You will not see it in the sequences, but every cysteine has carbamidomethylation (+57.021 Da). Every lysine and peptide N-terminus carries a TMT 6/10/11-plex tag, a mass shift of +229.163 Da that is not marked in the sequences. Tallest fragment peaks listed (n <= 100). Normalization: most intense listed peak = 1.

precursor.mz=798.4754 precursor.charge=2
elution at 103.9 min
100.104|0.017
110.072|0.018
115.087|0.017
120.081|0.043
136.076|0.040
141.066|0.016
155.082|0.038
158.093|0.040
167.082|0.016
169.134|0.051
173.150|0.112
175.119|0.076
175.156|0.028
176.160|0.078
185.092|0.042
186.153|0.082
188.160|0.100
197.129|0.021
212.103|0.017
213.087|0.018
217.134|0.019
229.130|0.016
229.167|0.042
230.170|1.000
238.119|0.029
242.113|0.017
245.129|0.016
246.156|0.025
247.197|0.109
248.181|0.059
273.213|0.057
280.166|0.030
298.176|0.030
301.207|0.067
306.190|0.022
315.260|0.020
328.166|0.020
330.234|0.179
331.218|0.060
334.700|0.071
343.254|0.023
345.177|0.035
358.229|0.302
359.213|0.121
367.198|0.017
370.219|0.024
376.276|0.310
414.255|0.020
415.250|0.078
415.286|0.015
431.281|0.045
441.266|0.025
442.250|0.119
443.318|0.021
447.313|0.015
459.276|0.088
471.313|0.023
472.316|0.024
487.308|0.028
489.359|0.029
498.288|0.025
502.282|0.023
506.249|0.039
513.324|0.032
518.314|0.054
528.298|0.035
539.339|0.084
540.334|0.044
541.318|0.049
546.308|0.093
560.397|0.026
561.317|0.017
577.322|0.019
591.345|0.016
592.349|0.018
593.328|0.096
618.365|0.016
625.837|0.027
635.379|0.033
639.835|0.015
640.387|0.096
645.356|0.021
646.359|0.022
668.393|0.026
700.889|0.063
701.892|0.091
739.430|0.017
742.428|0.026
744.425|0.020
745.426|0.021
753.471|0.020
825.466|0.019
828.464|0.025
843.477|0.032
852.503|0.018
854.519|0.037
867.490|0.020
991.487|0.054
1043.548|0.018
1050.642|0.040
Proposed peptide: QTSPVTITYK
Probability: 0.99
Modified residues: only the fixed ones | Calculated mass: 1594.9336 Da | Precursor error: +1.7 ppm
Peak annotations: 376.276 (y1), 539.339 (y2), 640.387 (y3), 753.471 (y4), 854.519 (y5), 1050.642 (y7), 358.229 (b1), 459.276 (b2), 546.308 (b3), 742.428 (b5), 843.477 (b6), 441.266 (b2-18), 442.250 (b2-17), 528.298 (b3-18), 825.466 (b6-18), 330.234 (a1), 431.281 (a2), 518.314 (a3), 280.166 (int. PVT-18), 298.176 (int. PVT), 136.076 (imm. Y), 230.170 (cleaved tag)

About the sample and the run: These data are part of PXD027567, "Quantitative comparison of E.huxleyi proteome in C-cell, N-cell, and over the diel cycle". The biological source of the sample is Emiliania huxleyi. Proteolysis: trypsin. Spectra were recorded on Q Exactive HF using HCD fragmentation.